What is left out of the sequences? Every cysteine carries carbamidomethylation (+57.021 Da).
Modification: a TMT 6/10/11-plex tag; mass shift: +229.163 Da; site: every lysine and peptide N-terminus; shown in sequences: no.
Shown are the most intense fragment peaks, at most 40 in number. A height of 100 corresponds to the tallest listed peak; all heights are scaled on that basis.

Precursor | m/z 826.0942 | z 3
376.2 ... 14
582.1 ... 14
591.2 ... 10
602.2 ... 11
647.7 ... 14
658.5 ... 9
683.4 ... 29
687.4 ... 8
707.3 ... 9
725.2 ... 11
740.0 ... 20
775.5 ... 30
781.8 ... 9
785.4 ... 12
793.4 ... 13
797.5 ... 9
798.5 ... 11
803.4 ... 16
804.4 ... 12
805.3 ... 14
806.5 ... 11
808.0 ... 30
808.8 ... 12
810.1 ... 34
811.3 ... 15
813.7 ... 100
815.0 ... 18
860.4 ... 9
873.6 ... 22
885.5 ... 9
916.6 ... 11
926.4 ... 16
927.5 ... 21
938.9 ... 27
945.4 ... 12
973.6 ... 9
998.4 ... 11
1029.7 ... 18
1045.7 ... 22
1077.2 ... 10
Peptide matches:
  QNEQMHALLAIALTMYPM(+15.99)R - 0.80
  QNEQMHALLAIALTM(+15.99)YPMR - 0.20
Localization is not certain.
Source protein: Eukaryotic translation initiation factor 3 subunit L (EIF3L, Q9Y262)
Residues: 363-381
Taxon: Homo sapiens
Peak annotations (top candidate):
582.1 y4
683.4 b10 2+
707.3 y18 3+
740.0 b11 2+
775.5 b12 2+
860.4 b5
873.6 b14-H2O 2+
927.5 y7
938.9 y16 2+ or b15-H2O 2+
998.4 y8
1029.7 b16 2+

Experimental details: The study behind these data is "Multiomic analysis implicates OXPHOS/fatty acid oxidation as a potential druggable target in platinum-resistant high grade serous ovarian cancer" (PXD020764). The analysed material came from Homo sapiens. The sample: material: cells; health: high grade serous ovarian cancer; extract: acetyl-lysine peptide enrichment (acetylome); multiplexed conditions: cell line pairs (platinum-sensitive and resistant), carboplatin 8 h, 24 h or vehicle, plus bridge channel. Proteins were proteolysed with trypsin. The mass spectrometer used was Orbitrap Fusion, with CID as the fragmentation method. Fragment masses are of low resolution, good to about 0.5 m/z.